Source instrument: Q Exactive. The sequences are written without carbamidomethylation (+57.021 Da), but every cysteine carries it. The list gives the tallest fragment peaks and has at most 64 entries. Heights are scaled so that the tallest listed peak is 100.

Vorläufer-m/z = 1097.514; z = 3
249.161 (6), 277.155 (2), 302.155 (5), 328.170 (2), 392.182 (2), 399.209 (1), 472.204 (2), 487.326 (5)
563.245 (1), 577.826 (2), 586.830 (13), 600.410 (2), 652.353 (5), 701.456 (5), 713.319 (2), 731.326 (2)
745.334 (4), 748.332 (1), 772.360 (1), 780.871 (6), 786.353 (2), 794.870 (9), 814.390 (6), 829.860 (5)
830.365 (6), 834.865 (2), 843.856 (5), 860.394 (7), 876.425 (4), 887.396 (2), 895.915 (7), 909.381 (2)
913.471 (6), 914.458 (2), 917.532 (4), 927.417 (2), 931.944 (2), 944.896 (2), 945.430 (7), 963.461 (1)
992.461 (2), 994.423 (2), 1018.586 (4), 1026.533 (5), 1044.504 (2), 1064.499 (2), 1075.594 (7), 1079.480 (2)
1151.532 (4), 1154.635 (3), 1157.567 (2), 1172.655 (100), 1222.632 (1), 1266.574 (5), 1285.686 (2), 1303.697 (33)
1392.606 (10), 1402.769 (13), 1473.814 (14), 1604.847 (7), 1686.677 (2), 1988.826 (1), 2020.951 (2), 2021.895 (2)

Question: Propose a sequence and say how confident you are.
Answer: YLDGNANKSTSDGS[+79.9663]PVMAVMPGTTDTIQVLK - 98%

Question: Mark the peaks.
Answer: a2 249.161, b2 277.155, internal VMA 302.155, internal PVM 328.170, b3 392.182, internal PVMA 399.209, internal PGTTD 472.204, y4 487.326, b5 563.245, y11-H2O++ 577.826, y11++ 586.830, y5 600.410, y12++ 652.353, y6 701.456, b15-H3PO4++ 745.334, b7 748.332, b16-H3PO4++ 794.870, b16-H2O++ 834.865, b16++ 843.856, b17-H3PO4++ 860.394, b8 876.425, b18-H3PO4++ 895.915, b17++ 909.381, y8 917.532, b18++ 944.896, b9-H2O 945.430, b9 963.461, b19++ 994.423, y9 1018.586, b10 1064.499, y10 1075.594, b11 1151.532, y11-H2O 1154.635, y11 1172.655, b12 1266.574, y12-H2O 1285.686, y12 1303.697, b14-H3PO4 1392.606, y13 1402.769, y14 1473.814, y15 1604.847, b16 1686.677, b20-H3PO4 2020.951

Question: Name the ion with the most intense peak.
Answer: At m/z 1172.655: y11, corresponding to the last 11 residues (PGTTDTIQVLK), charge 1+.